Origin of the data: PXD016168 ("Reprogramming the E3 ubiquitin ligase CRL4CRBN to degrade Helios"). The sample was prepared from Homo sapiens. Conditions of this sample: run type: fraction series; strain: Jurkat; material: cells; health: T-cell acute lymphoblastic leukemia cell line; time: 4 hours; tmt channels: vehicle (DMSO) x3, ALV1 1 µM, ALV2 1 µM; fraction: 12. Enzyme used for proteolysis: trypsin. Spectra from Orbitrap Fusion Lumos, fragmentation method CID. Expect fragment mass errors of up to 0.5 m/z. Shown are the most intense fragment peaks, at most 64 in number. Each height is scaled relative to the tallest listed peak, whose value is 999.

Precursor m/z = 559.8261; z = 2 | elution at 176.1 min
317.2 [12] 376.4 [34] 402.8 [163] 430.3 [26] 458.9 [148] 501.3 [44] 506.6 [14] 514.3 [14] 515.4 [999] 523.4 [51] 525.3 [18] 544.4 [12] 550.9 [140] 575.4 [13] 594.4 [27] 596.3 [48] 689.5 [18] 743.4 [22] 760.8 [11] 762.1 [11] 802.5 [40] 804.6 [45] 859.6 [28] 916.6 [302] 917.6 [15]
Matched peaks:
y5 430.3
b3 575.4
b4 689.5
b5 802.5
b6 859.6
b7 916.6
parent-H2O(2+) 550.9
b7 M+1 917.6
Proposed sequence: (tmt)-TLMNLGGLA, 99%
Error: +0.7 ppm; Bond coverage: 5 of 8; Observed mass: 1117.638 Da; Termini: one end was not made by the enzyme; Order not shown by the fragments: T1-M3, L8-A9